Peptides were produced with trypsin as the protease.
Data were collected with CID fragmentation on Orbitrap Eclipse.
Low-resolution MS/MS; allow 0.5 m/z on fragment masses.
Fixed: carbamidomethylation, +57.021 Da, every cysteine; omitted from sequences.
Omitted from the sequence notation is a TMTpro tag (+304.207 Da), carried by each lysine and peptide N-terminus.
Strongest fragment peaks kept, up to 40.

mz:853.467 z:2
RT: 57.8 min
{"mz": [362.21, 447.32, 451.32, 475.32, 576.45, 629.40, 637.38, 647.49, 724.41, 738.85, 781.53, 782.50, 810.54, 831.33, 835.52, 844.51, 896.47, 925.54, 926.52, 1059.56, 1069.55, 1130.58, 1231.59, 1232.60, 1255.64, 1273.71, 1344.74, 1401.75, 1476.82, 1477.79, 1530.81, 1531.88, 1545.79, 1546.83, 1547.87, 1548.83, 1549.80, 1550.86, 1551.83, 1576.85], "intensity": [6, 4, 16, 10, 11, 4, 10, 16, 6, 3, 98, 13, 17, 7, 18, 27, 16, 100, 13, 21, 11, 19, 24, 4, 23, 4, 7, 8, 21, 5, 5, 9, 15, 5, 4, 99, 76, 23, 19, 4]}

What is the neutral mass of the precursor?
From (m/z − 1.00728) × 2 we get 1704.919 Da.

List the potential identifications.
1. GLTAYDGSGEK, probability 99%

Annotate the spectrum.
362.21: b1, 447.32: a2, 451.32: y1, 475.32: b2, 576.45: b3, 629.40: b4-H2O, 637.38: y3, 647.49: b4, 724.41: y4, 781.53: y5, 782.50: y5 M+1, 810.54: b5, 844.51: p-H2O(2+), 896.47: y6, 925.54: b6, 926.52: b6 M+1, 1059.56: y7, 1069.55: b8, 1130.58: y8, 1231.59: y9, 1232.60: y9 M+1, 1255.64: b10, 1344.74: y10

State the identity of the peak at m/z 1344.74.
m/z 1344.74 represents y10, namely the last 10 residues (LTAYDGSGEK), charge 1+.

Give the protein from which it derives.
PRC-barrel domain-containing protein (KY5_6535, A0A291QJC0), residues 15 to 25.